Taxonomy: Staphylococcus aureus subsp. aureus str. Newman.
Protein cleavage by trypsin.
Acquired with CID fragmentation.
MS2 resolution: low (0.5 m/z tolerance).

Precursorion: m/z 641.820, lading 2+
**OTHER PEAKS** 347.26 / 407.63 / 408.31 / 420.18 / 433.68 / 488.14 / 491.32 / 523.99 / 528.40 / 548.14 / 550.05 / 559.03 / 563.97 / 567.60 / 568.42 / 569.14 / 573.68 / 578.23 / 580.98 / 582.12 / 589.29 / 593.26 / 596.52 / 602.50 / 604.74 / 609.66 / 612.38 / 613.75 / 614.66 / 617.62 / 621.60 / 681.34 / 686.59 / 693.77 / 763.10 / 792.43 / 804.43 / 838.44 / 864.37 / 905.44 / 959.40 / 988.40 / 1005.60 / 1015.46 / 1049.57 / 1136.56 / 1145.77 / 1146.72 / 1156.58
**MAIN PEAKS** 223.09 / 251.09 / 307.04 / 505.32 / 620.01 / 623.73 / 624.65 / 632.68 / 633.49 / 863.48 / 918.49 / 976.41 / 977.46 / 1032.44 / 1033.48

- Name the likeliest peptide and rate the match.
  HINNNAQAIC[+57.0215]K (confidence 99%)

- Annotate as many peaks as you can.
  223.09,a2
251.09,b2
307.04,y2
347.26,b3-H2O
420.18,y3
491.32,y4
593.26,b5
632.68,precursor-H2O²⁺
792.43,b7
804.43,y7
863.48,b8
864.37,b8 13C
918.49,y8
959.40,b9-NH3
976.41,b9
977.46,b9 13C
1015.46,y9-NH3
1032.44,y9
1033.48,y9 13C
1136.56,b10
1145.77,y10
1146.72,y10 13C

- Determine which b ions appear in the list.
  b2, b5, b7, b8, b9 and b10.

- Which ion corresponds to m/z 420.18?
  The m/z 420.18 peak is y3, meaning the last 3 residues (ICK), charge 1+.

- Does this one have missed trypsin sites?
  Missed cleavages: none.

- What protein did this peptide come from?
  Uncharacterized protein (NWMN_1288, A0A0H3KCM8), residues 239 to 249.